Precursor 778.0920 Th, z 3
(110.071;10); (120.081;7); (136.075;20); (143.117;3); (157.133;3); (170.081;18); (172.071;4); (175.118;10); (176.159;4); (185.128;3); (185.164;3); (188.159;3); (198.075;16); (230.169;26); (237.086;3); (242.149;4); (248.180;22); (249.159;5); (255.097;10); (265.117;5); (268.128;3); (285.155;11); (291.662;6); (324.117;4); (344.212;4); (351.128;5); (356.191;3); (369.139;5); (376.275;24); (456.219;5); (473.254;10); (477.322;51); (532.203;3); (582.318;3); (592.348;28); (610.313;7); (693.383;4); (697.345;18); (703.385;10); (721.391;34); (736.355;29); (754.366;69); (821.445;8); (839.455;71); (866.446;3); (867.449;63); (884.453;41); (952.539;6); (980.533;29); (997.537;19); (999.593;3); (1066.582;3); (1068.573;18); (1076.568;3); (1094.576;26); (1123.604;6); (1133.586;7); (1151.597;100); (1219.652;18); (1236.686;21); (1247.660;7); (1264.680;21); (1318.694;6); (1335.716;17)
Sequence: (+229.16)-NEHSGILNGLALYEDTK(+229.16), firm, 99%
Formula: C97[13C]8H168N24[15N]2O33
Precursor mass error: +2.8 ppm
Explained intensity: 83%
Residues whose order the peaks leave open: none
Peaks accounted for: 110.071 is Imm-H; 136.075 is Imm-Y; 157.133 is int. LA-CO; 172.071 is int. NG; 185.128 is int. LA; 230.169 is whole tag; 242.149 is int. GLA; 285.155 is int. LNG; 344.212 is b1; 356.191 is int. NGLA; 376.275 is y1; 473.254 is b2; 477.322 is y2; 582.318 is a3; 592.348 is y3; 610.313 is b3; 697.345 is b4; 703.385 is y4-H2O; 721.391 is y4; 736.355 is b5-H2O; 754.366 is b5; 839.455 is a6; 866.446 is y5-H2O; 867.449 is b6; 884.453 is y5; 952.539 is a7; 980.533 is b7; 997.537 is y6; 1066.582 is a8; 1068.573 is y7; 1076.568 is b8-H2O; 1094.576 is b8; 1123.604 is a9; 1133.586 is b9-H2O; 1151.597 is b9; 1236.686 is a10; 1247.660 is b10-NH3; 1264.680 is b10; 1318.694 is b11-NH3; 1335.716 is b11

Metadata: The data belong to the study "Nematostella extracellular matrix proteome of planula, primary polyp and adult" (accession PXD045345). Sample organism: Nematostella vectensis. Sample details: material: decellularized mesoglea (extracellular matrix). Cleaved with trypsin. Measurements were performed with Q Exactive as the instrument.